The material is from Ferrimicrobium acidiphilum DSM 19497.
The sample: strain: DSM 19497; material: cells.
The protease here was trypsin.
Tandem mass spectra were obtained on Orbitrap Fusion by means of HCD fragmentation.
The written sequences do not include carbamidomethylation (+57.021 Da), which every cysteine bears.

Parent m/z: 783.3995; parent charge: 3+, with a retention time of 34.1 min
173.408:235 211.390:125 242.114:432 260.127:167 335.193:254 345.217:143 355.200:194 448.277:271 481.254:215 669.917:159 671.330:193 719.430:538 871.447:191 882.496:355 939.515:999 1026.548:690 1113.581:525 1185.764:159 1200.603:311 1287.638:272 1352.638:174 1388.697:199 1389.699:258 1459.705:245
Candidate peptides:
1. ASTISTGATVATSSSSGYGTILTSK, 0.99
Chemical formula: C98H166N26O40
Calculated mass: 2347.1755 Da
Bonds covered: 11 of 24
From protein: Lipoprotein with Yx(FWY)xxD motif (FEAC_16380, A0A0D8FTF1)
Organism: Ferrimicrobium acidiphilum
Peptide ends: one end was not made by the enzyme
Peaks accounted for: 242.114 = b3-H2O, 260.127 = b3, 335.193 = y3, 355.200 = b4-H2O, 448.277 = y4, 671.330 = b8-H2O, 719.430 = y7, 871.447 = b10-H2O, 882.496 = y8, 939.515 = y9, 1026.548 = y10, 1113.581 = y11, 1200.603 = y12, 1287.638 = y13, 1388.697 = y14, 1389.699 = y14 isotope